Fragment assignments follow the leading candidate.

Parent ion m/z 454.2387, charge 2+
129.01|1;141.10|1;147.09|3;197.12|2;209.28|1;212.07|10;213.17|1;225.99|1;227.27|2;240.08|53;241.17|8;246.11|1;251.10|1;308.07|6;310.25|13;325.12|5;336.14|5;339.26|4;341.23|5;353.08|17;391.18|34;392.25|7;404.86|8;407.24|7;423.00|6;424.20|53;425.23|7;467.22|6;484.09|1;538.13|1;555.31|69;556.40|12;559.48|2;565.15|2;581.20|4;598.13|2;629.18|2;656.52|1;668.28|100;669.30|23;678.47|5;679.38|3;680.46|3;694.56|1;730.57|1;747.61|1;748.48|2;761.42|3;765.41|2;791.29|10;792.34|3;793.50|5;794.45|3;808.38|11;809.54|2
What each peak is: no assignments
Peptide: no reliable match

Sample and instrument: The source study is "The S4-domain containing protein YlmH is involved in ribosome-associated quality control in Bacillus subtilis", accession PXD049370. The sample was obtained from Bacillus subtilis subsp. subtilis str. 168. Sample details: strain: 168; material: cells; medium: LB; extract: anti-FLAG affinity pull-down, in-gel tryptic digest. Peptides were generated by digestion with trypsin. The measurements were made on Q Exactive Plus. Fragment m/z values are accurate only to about 0.5.